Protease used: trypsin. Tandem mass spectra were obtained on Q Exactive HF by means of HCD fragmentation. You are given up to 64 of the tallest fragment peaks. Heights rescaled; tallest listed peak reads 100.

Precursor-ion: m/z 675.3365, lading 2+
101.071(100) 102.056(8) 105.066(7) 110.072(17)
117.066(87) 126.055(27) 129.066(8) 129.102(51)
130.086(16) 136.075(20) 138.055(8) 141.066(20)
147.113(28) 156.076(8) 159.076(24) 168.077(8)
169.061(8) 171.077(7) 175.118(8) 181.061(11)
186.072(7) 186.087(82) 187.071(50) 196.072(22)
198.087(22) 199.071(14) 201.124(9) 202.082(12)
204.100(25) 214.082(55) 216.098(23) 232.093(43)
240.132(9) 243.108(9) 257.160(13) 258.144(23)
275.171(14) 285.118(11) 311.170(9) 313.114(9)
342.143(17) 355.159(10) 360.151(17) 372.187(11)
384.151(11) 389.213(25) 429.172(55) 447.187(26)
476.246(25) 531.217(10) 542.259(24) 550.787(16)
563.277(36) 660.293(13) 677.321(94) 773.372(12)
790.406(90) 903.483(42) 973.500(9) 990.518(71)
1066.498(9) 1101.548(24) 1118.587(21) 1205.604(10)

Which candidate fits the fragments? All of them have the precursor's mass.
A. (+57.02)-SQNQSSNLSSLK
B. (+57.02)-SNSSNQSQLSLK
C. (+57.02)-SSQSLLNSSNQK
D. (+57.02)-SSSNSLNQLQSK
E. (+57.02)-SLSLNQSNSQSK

C, that is, (+57.02)-SSQSLLNSSNQK. b and y ions matched: 2 for A, 2 for B, 14 for C, 4 for D and 4 for E.

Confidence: 90%
Labelled peaks: immonium Q at 101.071, a1 at 117.066, y1-18 at 129.102, y1-17 at 130.086, y1 at 147.113, SQ-18 internal at 198.087, SL internal at 201.124, NS internal at 202.082, a2 at 204.100, b2-18 at 214.082, SQ internal at 216.098, b2 at 232.093, NQ internal at 243.108, y2-18 at 257.160, y2-17 at 258.144, y2 at 275.171, b3-18 at 342.143, b3 at 360.151, y3-17 at 372.187, y3 at 389.213, b4-18 at 429.172, b4 at 447.187, y4 at 476.246, b5-18 at 542.259, y10-18(2+) at 550.787, y5 at 563.277, y6-17 at 660.293, y6 at 677.321, y7-17 at 773.372, y7 at 790.406, y8 at 903.483, y9-17 at 973.500, y9 at 990.518, y10-17 at 1101.548, y10 at 1118.587, y11 at 1205.604